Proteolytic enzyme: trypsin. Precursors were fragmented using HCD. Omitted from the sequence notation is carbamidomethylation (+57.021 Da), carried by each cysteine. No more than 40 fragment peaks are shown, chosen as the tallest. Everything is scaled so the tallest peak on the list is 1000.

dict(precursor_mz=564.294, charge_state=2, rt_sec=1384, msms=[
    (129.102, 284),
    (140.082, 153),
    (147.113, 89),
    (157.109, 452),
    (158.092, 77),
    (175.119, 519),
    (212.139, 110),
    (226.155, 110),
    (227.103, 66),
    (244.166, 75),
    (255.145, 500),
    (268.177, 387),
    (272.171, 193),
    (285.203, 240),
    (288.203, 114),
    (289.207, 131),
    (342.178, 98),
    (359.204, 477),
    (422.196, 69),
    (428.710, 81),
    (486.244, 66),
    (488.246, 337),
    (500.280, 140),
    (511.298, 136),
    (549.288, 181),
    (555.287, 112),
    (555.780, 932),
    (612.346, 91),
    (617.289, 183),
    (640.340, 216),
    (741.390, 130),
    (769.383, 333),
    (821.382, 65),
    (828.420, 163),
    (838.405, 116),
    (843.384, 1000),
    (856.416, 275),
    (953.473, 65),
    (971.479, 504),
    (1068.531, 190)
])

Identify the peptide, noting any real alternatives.
RKPEEESPR (secure)

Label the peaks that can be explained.
m/z 175.119: y1
m/z 272.171: y2
m/z 359.204: y3
m/z 488.246: y4
m/z 617.289: y5
m/z 843.384: y7
m/z 422.196: y7^2
m/z 971.479: y8
m/z 486.244: y8^2
m/z 285.203: b2
m/z 511.298: b4
m/z 640.340: b5
m/z 769.383: b6
m/z 856.416: b7
m/z 428.710: b7^2
m/z 953.473: b8
m/z 157.109: y1-18
m/z 158.092: y1-17
m/z 255.145: y2-17
m/z 342.178: y3-17
m/z 268.177: b2-17
m/z 838.405: b7-18
m/z 612.346: a5
m/z 741.390: a6
m/z 828.420: a7
m/z 555.287: p-18^2
m/z 555.780: p-17^2
m/z 226.155: int. KP
m/z 227.103: int. PE

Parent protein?
Nuclear autoantigenic sperm protein (NASP, P49321), residues 720 to 728.

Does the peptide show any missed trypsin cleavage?
1; cleavage was missed after R1.

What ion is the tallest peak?
m/z 843.384 is labelled y7, which refers to the last 7 residues (PEEESPR), charge 1+.

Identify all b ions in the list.
b2, b4, b5, b6, b7 and b8.